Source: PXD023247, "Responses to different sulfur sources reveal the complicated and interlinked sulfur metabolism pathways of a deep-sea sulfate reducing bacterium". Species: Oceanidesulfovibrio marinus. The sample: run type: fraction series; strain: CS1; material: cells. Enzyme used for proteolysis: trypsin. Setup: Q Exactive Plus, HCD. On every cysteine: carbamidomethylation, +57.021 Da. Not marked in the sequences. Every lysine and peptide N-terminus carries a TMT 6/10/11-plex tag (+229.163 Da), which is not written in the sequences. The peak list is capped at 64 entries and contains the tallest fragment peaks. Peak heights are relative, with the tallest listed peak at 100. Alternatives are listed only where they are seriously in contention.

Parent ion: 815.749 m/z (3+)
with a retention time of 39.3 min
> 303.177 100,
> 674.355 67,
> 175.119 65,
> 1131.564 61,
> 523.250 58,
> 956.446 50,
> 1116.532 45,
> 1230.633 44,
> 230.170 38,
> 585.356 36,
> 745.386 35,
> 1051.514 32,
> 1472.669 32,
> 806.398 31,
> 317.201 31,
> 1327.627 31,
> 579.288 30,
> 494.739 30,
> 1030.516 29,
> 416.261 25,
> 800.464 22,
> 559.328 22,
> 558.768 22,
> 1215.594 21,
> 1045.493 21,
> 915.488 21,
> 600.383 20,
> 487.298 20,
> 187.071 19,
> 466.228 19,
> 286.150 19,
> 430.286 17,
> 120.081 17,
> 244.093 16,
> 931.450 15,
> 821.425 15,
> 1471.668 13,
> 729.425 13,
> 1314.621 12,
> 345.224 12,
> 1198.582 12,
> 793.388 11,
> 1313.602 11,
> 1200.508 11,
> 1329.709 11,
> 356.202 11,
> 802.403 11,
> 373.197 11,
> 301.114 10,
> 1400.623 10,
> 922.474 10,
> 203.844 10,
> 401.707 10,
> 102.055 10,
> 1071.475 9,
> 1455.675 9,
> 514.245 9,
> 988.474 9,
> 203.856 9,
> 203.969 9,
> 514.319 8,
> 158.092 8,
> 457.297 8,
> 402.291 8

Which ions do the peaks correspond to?
102.055 is immonium E, 158.092 is y1-NH3, 175.119 is y1, 187.071 is internal GE, 230.170 is tag ion, 244.093 is internal GEG, 301.114 is internal GEGG, 345.224 is y3, 416.261 is y4, 457.297 is b2, 487.298 is y5, 514.319 is b3, 585.356 is b4, 600.383 is y6, 729.425 is y7, 745.386 is b5, 800.464 is y8, 802.403 is b6, 915.488 is y9, 931.450 is b7, 988.474 is b8, 1030.516 is y10, 1045.493 is b9, 1051.514 is y22 2+, 1116.532 is b10, 1131.564 is y11, 1198.582 is b11-NH3, 1215.594 is b11, 1230.633 is y12, 1329.709 is y13

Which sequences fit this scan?
NLGACGEGGAVVTDDAELAAAVR
Confidence in the match: 99%

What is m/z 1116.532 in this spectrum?
m/z 1116.532 corresponds to b10, i.e. the first 10 residues (NLGACGEGGA), charge 1+.

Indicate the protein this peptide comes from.
DegT/DnrJ/EryC1/StrS family aminotransferase (E8L03_01805, A0ABX6NAX2), residues 187 to 209; the same sequence is also encoded elsewhere (other genes: 1).

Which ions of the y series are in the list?
y1, y3, y4, y5, y6, y7, y8, y9, y10, y11, y12, y13 and y22.

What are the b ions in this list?
b2, b3, b4, b5, b6, b7, b8, b9, b10 and b11.